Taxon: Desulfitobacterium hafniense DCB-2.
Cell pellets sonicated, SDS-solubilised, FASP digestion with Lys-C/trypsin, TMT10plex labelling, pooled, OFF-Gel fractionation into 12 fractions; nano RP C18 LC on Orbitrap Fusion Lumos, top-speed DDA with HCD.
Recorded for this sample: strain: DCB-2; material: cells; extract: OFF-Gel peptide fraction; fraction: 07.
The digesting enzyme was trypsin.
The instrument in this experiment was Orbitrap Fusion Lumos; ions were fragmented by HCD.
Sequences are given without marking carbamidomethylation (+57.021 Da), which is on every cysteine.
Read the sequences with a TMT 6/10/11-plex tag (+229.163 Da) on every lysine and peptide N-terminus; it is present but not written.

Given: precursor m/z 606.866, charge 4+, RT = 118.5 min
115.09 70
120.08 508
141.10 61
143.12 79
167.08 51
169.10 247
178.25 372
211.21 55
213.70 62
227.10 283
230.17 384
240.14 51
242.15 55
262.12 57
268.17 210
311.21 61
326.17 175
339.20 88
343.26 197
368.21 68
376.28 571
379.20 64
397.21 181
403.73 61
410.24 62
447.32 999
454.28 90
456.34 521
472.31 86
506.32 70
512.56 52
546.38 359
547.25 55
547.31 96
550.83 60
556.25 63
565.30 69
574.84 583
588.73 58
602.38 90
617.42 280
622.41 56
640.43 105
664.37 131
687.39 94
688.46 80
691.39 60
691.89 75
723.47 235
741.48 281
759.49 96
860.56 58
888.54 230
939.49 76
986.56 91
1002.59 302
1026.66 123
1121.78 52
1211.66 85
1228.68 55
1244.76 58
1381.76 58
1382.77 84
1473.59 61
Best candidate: IIPSTFNPEVAPAVAAAVAK 99%
Matched intensity: 71% | Backbone bonds with an ion: 14 of 19 | Precursor neutral mass: 2423.435 Da | Specificity: one end was not made by the enzyme
Assigned peaks:
447.32	y(2)
376.28	y(1)
456.34	b(2)
120.08	Imm-F
230.17	whole tag
546.38	y(3)
1002.59	b(7)
227.10	int(PE)
741.48	b(5)
617.42	y(4)
169.10	int(AP)
723.47	b(5)-18
888.54	b(6)
268.17	int(VAP)
343.26	b(1)
397.21	int(PEVA)
326.17	int(PEV)
1026.66	y(9)
640.43	b(4)
759.49	y(6)
339.20	int(VAPA)
1211.66	b(9)-17
1382.77	b(11)-17 13C
688.46	y(5)
565.30	int(PEVAPA)
410.24	int(PAVAA)
141.10	int(AP-28)
1381.76	b(11)-17
262.12	int(FN)
622.41	b(4)-18
547.25	int(PSTFN)
242.15	int(AVA)
1228.68	b(9)
240.14	int(APA)